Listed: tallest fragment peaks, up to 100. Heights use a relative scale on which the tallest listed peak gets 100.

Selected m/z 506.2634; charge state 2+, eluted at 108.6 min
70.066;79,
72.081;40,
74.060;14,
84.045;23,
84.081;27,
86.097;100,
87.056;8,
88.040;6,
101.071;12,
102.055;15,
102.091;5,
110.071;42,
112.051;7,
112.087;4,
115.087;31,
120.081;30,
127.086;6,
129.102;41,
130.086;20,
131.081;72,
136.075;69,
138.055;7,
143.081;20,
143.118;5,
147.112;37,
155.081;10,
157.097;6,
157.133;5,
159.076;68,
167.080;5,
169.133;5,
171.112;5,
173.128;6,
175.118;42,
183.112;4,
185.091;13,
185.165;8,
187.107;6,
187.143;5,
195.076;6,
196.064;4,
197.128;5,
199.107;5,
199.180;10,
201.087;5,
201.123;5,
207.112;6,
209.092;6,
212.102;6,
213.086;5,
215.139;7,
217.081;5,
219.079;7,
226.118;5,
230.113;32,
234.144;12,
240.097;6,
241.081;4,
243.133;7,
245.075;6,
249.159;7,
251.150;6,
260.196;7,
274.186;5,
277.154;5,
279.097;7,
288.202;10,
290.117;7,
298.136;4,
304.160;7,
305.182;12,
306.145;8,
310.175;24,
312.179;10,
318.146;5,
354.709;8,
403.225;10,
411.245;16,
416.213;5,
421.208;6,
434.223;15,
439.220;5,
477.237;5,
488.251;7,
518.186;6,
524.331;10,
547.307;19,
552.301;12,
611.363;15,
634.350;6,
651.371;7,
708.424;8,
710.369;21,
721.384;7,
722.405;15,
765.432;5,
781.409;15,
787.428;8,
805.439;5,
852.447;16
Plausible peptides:
1. AAM[+15.9949]AVLEYK | 98%
Chemical formula: C45H74N10O14S; Monoisotopic mass: 1010.5107 Da; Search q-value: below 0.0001; Organism: Danio rerio; Neutral mass: 1010.512 Da
Identified fragments: 72.081 = Imm-V, 84.045 = Imm-E-18, 84.081 = Imm-K-17, 86.097 = Imm-L/I, 102.055 = Imm-E, 115.087 = a2, 129.102 = y1-18, 130.086 = y1-17, 136.075 = Imm-Y, 143.081 = b2, 147.112 = y1, 226.118 = b3-64, 290.117 = b3, 310.175 = y2, 318.146 = internal-M[+15.9949]AV, 421.208 = y3-18, 439.220 = y3, 552.301 = y4, 651.371 = y5, 722.405 = y6, 805.439 = y7-64
Probably mixed in: SAAAYLEASK (2+, m/z 505.76): 159.076 = b2, 230.113 = b3, 234.144 = y2, 305.182 = y3, 434.223 = y4, 547.307 = y5, 710.369 = y6, 781.409 = y7, 852.447 = y8

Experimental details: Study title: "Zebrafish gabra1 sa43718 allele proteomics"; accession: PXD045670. Source species: Danio rerio. Recorded for this sample: material: whole brain homogenate. Protease for the digest: trypsin. Acquisition instrument: Q Exactive.